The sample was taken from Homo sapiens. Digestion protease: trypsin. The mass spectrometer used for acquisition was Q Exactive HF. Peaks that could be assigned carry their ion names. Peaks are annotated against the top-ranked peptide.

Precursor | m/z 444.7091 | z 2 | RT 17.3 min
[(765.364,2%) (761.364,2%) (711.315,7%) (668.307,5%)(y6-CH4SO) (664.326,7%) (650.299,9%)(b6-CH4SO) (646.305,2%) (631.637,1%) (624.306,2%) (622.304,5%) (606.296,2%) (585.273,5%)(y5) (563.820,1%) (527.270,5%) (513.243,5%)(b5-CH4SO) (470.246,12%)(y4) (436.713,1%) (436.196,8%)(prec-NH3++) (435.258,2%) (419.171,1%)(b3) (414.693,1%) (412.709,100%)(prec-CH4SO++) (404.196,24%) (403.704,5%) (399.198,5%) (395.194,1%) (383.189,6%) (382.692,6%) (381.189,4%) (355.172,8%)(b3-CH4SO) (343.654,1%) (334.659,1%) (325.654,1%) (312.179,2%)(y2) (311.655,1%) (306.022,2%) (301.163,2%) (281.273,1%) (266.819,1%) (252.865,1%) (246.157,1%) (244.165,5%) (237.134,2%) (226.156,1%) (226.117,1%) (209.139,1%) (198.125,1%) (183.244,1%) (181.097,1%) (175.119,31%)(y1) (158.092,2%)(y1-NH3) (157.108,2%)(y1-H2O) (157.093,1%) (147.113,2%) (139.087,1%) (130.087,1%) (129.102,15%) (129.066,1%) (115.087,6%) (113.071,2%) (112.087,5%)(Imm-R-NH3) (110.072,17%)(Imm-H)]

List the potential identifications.
RM(ox)DASHR
Confidence: high

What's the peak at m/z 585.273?
At m/z 585.273 the ion is y5, which denotes the last 5 residues (DASHR), charge 1+.